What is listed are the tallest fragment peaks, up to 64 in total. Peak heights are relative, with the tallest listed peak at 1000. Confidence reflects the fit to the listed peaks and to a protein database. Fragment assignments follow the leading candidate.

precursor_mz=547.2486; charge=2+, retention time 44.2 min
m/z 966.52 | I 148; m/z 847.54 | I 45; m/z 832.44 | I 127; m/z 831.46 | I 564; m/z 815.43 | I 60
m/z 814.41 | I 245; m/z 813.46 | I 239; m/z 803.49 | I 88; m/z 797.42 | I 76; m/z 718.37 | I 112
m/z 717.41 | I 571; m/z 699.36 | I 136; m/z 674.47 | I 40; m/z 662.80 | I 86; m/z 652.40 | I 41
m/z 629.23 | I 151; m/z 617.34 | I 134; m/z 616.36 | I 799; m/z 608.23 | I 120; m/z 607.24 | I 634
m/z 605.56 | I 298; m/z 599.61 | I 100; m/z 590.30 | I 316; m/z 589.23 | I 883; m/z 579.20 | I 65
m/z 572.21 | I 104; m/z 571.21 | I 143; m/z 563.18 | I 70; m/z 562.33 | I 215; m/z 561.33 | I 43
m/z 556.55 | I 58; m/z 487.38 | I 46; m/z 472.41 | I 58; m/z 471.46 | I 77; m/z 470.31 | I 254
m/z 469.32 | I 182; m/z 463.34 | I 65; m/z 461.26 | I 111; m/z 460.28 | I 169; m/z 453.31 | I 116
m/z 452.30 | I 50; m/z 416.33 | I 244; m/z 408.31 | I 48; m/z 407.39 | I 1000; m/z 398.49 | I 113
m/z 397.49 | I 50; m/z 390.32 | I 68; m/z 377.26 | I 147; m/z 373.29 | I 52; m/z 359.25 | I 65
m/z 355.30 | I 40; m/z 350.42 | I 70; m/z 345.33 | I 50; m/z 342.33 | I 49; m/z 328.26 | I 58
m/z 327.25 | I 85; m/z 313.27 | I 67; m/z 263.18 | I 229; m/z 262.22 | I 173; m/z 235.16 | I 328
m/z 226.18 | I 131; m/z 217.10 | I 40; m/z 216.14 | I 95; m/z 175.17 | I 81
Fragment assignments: y1 +R (175.17) | y2 +S (262.22) | y3 +Q (390.32) | y4 +P (487.38) | y5 +E (616.36) | y6 +T (717.41) | y7 +N (831.46) | y7^2+ (416.33) | b2 +DF (263.18) | b3 +N (377.26) | b5 +TE (607.24) | b7 +PQ (832.44) | y3-NH3 (373.29) | y4-H2O (469.32) | y4-NH3 (470.31) | y6-H2O (699.36) | y7-H2O (813.46) | y7-H2O^2+ (407.39) | b4-H2O (460.28) | b5-H2O (589.23) | a2 (235.16) | b7-H2O or y7-NH3 (814.41) | y4-NH3 M+1 (471.46) | b5-H2O M+1 (590.30) | b5 M+1 (608.23) | y5 M+1 (617.34) | y6 M+1 (718.37)
Top candidate: DFNTEPQSR
Reliability: 99%
Other candidates: n/a
Precursor error: -0.9 ppm
Intensity explained: 71%
Bond coverage: 7 of 8
Precursor neutral mass: 1092.483 Da

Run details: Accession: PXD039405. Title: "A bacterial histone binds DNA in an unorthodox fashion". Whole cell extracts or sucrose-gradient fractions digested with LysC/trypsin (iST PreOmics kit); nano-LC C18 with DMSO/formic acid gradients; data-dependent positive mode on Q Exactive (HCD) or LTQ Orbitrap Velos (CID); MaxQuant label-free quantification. Experimental condition: organism: Bdellovibrio bacteriovorus; material: cells; extract: sucrose gradient top fraction (soluble cytosolic proteins); method: LTQ Orbitrap Velos, CID, 120 min stepped gradient. Peptides were generated by digestion with trypsin. Fragmentation was carried out by CID. MS2 resolution: low (0.5 m/z tolerance).